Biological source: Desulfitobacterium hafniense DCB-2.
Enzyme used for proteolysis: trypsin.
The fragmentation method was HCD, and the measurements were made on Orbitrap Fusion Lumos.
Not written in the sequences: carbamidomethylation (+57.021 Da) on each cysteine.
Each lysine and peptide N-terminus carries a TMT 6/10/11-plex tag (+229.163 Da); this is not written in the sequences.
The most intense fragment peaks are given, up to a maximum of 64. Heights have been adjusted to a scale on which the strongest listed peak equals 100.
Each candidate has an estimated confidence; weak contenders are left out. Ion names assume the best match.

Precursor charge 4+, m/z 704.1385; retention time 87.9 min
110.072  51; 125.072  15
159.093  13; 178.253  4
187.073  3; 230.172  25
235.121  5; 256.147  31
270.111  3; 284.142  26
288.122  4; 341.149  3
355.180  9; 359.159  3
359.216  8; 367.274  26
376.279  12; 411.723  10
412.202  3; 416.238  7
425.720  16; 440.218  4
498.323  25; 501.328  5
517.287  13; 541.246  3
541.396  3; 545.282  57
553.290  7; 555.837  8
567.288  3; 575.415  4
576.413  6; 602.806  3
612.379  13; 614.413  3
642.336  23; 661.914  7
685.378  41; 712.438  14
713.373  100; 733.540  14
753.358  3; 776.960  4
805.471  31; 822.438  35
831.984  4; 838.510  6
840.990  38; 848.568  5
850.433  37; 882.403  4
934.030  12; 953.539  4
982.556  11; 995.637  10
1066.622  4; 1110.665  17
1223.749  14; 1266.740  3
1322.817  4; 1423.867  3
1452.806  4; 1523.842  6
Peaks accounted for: 110.072 is imm. H | 159.093 is imm. W | 187.073 is int. GE | 230.172 is cleaved tag | 235.121 is int. HP | 256.147 is int. PW-CO | 270.111 is int. GET-H2O | 284.142 is int. PW | 288.122 is int. GET | 355.180 is int. PWA | 359.159 is int. AGET | 359.216 is b1 | 367.274 is y2++ | 376.279 is y1 | 412.202 is int. PWAG | 416.238 is b2 | 425.720 is b6++ | 498.323 is y4++ | 517.287 is a3 | 541.246 is int. PWAGE | 545.282 is b3 | 555.837 is y5++ | 567.288 is b8++ | 602.806 is b9++ | 612.379 is y6++ | 642.336 is b4 | 661.914 is y7++ | 685.378 is a5 | 712.438 is y8++ | 713.373 is b5 | 733.540 is y2 | 776.960 is y9++ | 805.471 is y10++ | 822.438 is a6 | 831.984 is y11-H2O++ | 840.990 is y11++ | 848.568 is y3 | 850.433 is b6 | 934.030 is y12++ | 982.556 is y13++ | 995.637 is y4 | 1110.665 is y5 | 1223.749 is y6 | 1322.817 is y7 | 1423.867 is y8
Candidate: EGEPAHPWAGETVIDFDKK
Reliability: near certain, 99%
Runners-up: n/a
Theoretical neutral mass: 2812.5004 Da
Precursor mass error: +8.7 ppm
Explained intensity: 89%
Bond coverage: 18 of 18
Neutral mass: 2812.525 Da